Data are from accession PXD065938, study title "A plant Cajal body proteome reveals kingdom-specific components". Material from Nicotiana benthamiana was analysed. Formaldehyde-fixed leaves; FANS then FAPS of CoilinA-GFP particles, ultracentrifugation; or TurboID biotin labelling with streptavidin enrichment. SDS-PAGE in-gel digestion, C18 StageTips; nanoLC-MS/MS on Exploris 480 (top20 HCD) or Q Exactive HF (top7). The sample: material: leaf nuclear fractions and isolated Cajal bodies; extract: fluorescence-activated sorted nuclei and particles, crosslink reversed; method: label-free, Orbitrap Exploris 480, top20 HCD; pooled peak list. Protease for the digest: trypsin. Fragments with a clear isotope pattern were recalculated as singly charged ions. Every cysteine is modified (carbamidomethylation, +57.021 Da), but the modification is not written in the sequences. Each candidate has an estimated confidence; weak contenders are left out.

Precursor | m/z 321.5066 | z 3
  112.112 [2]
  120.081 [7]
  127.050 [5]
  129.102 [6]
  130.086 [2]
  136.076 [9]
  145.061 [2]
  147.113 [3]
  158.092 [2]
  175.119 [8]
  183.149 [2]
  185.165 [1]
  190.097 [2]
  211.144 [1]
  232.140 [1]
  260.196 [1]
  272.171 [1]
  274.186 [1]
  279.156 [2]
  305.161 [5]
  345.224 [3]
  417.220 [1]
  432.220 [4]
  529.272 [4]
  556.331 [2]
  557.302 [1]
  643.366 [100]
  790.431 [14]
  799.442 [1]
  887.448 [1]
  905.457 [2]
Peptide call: YKNPDAVR (prob. 0.90)
PTMs: none; Theoretical neutral mass: 961.4981 Da; Precursor error: -0.2 ppm; Intensity explained: 14%; Bonds covered: 5 of 7; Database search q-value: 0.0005; Order taken from the database: K2-N3, P4-D5
Marked peaks: 175.119 is y1 +R | 274.186 is y2 +V | 345.224 is y3 +A | 557.302 is y5 +PD | 279.156 is y5 2+ | 799.442 is y7 +KN | 158.092 is y1-NH3 | 136.076 is imm. Y